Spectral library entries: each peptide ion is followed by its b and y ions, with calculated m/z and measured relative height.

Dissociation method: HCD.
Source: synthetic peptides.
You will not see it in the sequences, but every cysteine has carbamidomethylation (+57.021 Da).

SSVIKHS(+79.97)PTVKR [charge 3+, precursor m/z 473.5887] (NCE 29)
    175.071 = 60 [b2]
    175.119 = 39 [y1]
    274.140 = 19 [b3]
    300.695 = 61 [y5++]
    303.214 = 10 [y2]
    402.282 = 21 [y3]
    452.724 = 48 [y7++]
    503.330 = 17 [y4]
    515.319 = 9 [b5]
    516.771 = 63 [y8++]
    573.313 = 100 [y9++]
    600.383 = 73 [y5]
    622.847 = 75 [y10++]
    666.363 = 20 [y11++]
    767.381 = 12 [y6]
    904.440 = 9 [y7]

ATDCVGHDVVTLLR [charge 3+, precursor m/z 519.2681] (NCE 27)
    173.092 = 24 [b2]
    175.119 = 3 [y1]
    251.671 = 2 [y4++]
    288.119 = 1 [b3]
    288.203 = 3 [y2]
    301.205 = 1 [y5++]
    401.287 = 4 [y3]
    428.666 = 2 [b8++]
    476.782 = 4 [y8++]
    478.201 = 2 [b9++]
    502.335 = 21 [y4]
    505.293 = 15 [y9++]
    554.827 = 11 [y10++]
    601.403 = 13 [y5]
    634.843 = 22 [y11++]
    692.356 = 100 [y12++]
    700.472 = 4 [y6]
    742.880 = 26 [y13++]
    815.499 = 6 [y7]
    856.325 = 2 [b8]
    952.557 = 2 [y8]
    955.394 = 6 [b9]
    1009.579 = 5 [y9]
    1054.462 = 1 [b10]

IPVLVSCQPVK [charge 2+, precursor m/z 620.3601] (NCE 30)
    147.113 = 25 [y1]
    211.144 = 30 [b2]
    246.181 = 1 [y2]
    310.213 = 51 [b3]
    343.234 = 21 [y3]
    423.297 = 11 [b4]
    465.758 = 3 [y8++]
    471.293 = 1 [y4]
    522.365 = 6 [b5]
    563.818 = 100 [y10++]
    631.323 = 20 [y5]
    718.355 = 64 [y6]
    817.424 = 61 [y7]
    897.486 = 7 [b8]
    930.508 = 81 [y8]
    1029.576 = 45 [y9]
    1093.607 = 3 [b10]
    1126.629 = 20 [y10]

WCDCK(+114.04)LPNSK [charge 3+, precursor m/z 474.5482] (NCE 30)
    147.113 = 5 [y1]
    223.124 = 6 [y4++]
    234.145 = 13 [y2]
    347.117 = 8 [b2]
    348.188 = 10 [y3]
    400.735 = 1 [y6++]
    432.660 = 1 [b5++]
    445.241 = 100 [y4]
    462.144 = 4 [b3]
    480.750 = 2 [y7++]
    558.325 = 19 [y5]
    618.279 = 4 [y9++]
    622.175 = 6 [b4]
    800.462 = 2 [y6]
    864.313 = 3 [b5]

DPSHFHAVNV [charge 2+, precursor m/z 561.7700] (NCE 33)
    118.086 = 8 [y1]
    213.087 = 10 [b2]
    232.129 = 61 [y2]
    300.119 = 6 [b3]
    331.198 = 5 [y3]
    361.156 = 86 [b6++]
    396.675 = 100 [b7++]
    402.235 = 2 [y4]
    412.214 = 1 [y7++]
    437.178 = 12 [b4]
    446.209 = 84 [b8++]
    455.730 = 2 [y8++]
    503.230 = 30 [b9++]
    539.294 = 9 [y5]
    584.246 = 22 [b5]
    686.362 = 5 [y6]
    721.305 = 41 [b6]
    792.342 = 60 [b7]
    823.421 = 7 [y7]
    891.411 = 35 [b8]
    910.453 = 9 [y8]
    1005.454 = 4 [b9]

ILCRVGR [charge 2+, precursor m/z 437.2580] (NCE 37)
    175.119 = 100 [y1]
    227.175 = 30 [b2]
    232.140 = 27 [y2]
    244.159 = 14 [y4++]
    324.174 = 24 [y5++]
    331.209 = 57 [y3]
    380.716 = 73 [y6++]
    387.206 = 5 [b3]
    487.310 = 5 [y4]
    543.307 = 35 [b4]
    647.341 = 27 [y5]
    699.397 = 24 [b6]
    760.425 = 22 [y6]

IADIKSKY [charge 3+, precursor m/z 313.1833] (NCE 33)
    182.081 = 41 [y1]
    185.128 = 12 [b2]
    199.108 = 5 [y3++]
    263.155 = 6 [y4++]
    300.155 = 10 [b3]
    310.176 = 49 [y2]
    319.697 = 29 [y5++]
    377.211 = 11 [y6++]
    397.208 = 66 [y3]
    412.729 = 8 [y7++]
    525.303 = 100 [y4]
    638.387 = 17 [y5]
    753.414 = 9 [y6]

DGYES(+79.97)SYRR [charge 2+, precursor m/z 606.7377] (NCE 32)
    173.056 = 3 [b2]
    175.119 = 29 [y1]
    291.161 = 13 [y4++]
    331.220 = 4 [y2]
    336.119 = 8 [b3]
    374.661 = 6 [y5++]
    465.162 = 2 [b4]
    520.714 = 4 [y7++]
    549.224 = 100 [y8++]
    581.315 = 9 [y4]
    748.314 = 4 [y5]

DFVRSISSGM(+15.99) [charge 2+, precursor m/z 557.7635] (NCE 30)
    166.053 = 100 [y1]
    223.075 = 75 [y2]
    263.103 = 17 [b2]
    310.107 = 33 [y3]
    397.139 = 24 [y4]
    518.272 = 11 [b4]
    605.304 = 10 [b5]
    718.388 = 61 [b6]
    753.356 = 20 [y7]
    805.420 = 43 [b7]
    852.424 = 23 [y8]
    892.452 = 37 [b8]
    949.474 = 62 [b9]